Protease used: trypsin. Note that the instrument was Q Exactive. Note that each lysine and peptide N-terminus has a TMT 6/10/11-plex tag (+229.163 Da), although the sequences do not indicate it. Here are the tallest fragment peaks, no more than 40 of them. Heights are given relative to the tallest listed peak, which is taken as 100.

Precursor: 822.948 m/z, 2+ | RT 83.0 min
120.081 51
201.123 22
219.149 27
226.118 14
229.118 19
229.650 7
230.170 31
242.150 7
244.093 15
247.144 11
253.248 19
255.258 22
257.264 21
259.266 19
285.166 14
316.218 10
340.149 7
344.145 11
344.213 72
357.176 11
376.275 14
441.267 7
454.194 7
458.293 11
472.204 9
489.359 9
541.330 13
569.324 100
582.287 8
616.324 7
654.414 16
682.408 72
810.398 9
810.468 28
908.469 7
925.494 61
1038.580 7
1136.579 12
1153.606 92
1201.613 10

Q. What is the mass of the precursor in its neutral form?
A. Neutral mass: 1643.881 Da; formula: (m/z − 1.00728) × 2.

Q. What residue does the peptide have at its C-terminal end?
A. Asparagine, symbol N.

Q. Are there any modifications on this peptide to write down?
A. No, there is none to report.

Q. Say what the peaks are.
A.
mz,ion
344.213,b1
441.267,b2
569.324,b3
682.408,b4
810.468,b5
925.494,b6
1038.580,b7
1153.606,b8
908.469,b6-NH3
1136.579,b8-NH3
316.218,a1
541.330,a3
654.414,a4
201.123,int(DL-CO)
219.149,int(FV-CO)
226.118,int(PQ)
229.118,int(DL)
242.150,int(QL)
244.093,int(QD)
247.144,int(FV)
344.145,int(DLD)
357.176,int(LQD)
472.204,int(QDLD)
582.287,int(PQLQD)
120.081,imm. F
230.170,tag ion

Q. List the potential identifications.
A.
- NPQLQDLDIFVN [0.99]

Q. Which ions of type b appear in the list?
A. b1, b2, b3, b4, b5, b6, b7 and b8.

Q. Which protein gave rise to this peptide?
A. Provicilin (P02855, Pisum sativum), residues 90 to 101 (not unique: other genes encoding it, 9).

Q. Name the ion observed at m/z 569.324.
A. Ion: b3. m/z: 569.324. Corresponds to the first 3 residues (NPQ), charge 1+.

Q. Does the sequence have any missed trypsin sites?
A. No.